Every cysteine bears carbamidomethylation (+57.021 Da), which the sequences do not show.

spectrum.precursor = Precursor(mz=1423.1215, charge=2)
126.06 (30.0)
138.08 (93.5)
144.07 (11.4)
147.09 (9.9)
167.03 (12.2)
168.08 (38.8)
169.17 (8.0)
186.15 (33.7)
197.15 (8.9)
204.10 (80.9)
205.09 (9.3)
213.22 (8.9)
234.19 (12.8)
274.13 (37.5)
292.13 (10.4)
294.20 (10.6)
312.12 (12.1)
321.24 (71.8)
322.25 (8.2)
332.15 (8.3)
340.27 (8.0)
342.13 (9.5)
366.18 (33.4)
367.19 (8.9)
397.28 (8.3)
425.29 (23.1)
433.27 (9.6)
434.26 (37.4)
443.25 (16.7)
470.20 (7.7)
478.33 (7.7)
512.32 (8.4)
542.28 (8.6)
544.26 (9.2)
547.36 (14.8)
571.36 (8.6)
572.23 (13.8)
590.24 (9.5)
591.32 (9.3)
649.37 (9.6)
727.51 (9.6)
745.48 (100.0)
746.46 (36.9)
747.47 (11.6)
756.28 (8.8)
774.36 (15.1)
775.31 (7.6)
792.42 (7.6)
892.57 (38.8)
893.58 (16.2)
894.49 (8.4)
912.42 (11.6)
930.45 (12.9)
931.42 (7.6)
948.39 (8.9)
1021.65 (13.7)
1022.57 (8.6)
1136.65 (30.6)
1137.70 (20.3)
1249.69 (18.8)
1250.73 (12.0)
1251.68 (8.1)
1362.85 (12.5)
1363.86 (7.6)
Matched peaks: 147.09 is y1 +K, 234.19 is y2 +S, 321.24 is y3 +S, 434.26 is y4 +I, 547.36 is y5 +L, 745.48 is y7 +PT, 892.57 is y8 +F, 1021.65 is y9 +E, 1136.65 is y10 +D, 1249.69 is y11 +I, 1362.85 is y12 +I, 727.51 is y7-H2O, 213.22 is b2-H2O, 342.13 is b3-H2O, 443.25 is b4-H2O, 590.24 is b5-H2O, 792.42 is b7-H2O, 332.15 is a3, 433.27 is a4, 746.46 is y7 13C, 893.58 is y8 13C, 1022.57 is y9 13C, 1137.70 is y10 13C, 1250.73 is y11 13C, 1363.86 is y12 13C
Sequence: ETETFSDS[+79.9663]S[+79.9663]PIEIIDEFPTLISSK (weak, 50%); ETETFS[+79.9663]DSS[+79.9663]PIEIIDEFPTLISSK (very weak, 20%); ETET[+79.9663]FSDSS[+79.9663]PIEIIDEFPTLISSK (very weak, 10%); ETETFS[+79.9663]DS[+79.9663]SPIEIIDEFPTLISSK (very weak, 5%)
Protein match: Reticulon-4 (RTN4, Q9NQC3) | Precursor neutral mass: 2844.228 Da

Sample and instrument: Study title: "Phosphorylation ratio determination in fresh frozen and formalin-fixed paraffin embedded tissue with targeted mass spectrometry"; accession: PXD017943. Species of origin: Homo sapiens. The instrument was Orbitrap Fusion Lumos. Fragments were measured at unit resolution, so match them within 0.5 m/z.